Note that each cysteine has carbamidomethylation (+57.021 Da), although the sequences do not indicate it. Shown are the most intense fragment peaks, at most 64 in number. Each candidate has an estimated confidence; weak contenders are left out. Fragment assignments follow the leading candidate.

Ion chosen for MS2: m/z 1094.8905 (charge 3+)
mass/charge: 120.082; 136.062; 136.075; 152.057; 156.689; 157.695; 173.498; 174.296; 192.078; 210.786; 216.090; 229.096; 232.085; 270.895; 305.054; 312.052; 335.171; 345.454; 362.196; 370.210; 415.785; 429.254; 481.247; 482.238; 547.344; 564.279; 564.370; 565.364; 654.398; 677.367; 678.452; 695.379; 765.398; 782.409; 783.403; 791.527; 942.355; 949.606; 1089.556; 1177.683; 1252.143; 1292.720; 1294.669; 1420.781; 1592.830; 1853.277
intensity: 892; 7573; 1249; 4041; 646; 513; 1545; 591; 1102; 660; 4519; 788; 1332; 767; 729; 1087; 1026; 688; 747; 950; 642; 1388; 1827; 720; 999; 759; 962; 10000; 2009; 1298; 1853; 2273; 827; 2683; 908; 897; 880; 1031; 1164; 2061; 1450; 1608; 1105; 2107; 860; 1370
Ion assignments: -
Peptide call: not identified

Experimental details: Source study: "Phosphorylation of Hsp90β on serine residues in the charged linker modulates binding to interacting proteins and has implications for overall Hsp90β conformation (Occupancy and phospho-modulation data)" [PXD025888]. Sample organism: Homo sapiens. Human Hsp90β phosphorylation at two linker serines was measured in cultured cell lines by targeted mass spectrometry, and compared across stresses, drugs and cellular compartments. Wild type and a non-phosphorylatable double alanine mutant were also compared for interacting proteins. Acquisition was done on Orbitrap Fusion.